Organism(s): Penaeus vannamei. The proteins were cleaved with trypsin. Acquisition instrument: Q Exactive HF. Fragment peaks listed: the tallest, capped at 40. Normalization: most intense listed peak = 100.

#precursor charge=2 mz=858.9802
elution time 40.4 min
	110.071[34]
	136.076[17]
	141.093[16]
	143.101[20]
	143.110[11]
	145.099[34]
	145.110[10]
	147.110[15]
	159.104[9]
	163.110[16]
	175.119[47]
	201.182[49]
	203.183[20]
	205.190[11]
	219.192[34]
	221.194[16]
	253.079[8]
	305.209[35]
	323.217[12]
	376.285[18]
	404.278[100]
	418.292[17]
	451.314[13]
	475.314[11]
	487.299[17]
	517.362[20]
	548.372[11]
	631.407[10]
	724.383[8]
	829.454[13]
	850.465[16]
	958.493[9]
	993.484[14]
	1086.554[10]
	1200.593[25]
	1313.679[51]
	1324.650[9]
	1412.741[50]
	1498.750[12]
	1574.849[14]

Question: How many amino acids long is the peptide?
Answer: It has 12 residues.

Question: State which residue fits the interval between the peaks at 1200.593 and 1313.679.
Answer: That is a gap of 113.086, so it matches leucine or isoleucine (L/I) (residue mass 113.084).

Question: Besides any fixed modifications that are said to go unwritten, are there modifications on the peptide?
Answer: Yes, an iTRAQ 8-plex tag on the N-terminus.

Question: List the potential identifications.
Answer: [iTRAQ8plex]-VLNQENVEQALR (high)

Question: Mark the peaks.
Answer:
mz,ion
175.12,y1
376.29,a1
404.28,b1
487.30,y4
517.36,b2
631.41,b3
829.45,y7
850.47,precursor-NH3++
958.49,y8
1086.55,y9
1200.59,y10
1313.68,y11
1412.74,b10-NH3

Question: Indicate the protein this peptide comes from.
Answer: Protein spaetzle (C7M84_008914, A0A3R7QAA5), residues 308 to 319.

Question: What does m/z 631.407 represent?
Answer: m/z 631.407 is assigned as b3, that is, the first 3 residues (VLN), charge 1+.

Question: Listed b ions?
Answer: b1, b2 and b3.

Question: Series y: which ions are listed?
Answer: y1, y4, y7, y8, y9, y10 and y11.